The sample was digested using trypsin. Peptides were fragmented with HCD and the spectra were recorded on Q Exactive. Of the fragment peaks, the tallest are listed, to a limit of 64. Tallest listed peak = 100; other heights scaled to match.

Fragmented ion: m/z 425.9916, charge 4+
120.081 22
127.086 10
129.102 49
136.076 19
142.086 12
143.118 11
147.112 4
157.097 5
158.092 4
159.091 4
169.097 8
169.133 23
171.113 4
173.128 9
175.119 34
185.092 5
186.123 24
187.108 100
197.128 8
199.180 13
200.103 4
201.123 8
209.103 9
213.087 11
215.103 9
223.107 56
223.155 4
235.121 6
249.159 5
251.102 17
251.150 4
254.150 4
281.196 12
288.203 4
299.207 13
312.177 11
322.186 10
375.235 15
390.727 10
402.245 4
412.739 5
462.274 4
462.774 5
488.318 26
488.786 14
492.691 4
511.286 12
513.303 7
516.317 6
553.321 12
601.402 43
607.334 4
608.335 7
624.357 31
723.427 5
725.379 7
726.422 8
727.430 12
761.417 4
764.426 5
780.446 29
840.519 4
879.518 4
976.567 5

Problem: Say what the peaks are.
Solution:
175.119 → y1 +R
312.177 → y2 +H
553.321 → y4 +QL
624.357 → y5 +A
723.427 → y6 +V
780.446 → y7 +G
390.727 → y7++
879.518 → y8 +V
976.567 → y9 +P
488.786 → y9++
215.103 → b2 +DV
513.303 → b5 +GKL
725.379 → b7 +PD
158.092 → y1-NH3
607.334 → y5-NH3
187.108 → a2
254.150 → internal PVG
299.207 → internal GKL

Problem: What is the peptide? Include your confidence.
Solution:
1. DVGKLPDPVGVAQLHR (prob. 0.99)

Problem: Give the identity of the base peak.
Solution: For m/z 187.108, the assignment is a2: the first 2 residues (DV), charge 1+, minus CO.

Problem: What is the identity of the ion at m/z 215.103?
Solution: m/z 215.103 represents b2, namely the first 2 residues (DV), charge 1+.

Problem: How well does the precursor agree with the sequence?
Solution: Compared with the calculated m/z (425.9915), the error amounts to +0.2 ppm.

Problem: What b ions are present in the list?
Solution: b2, b5 and b7.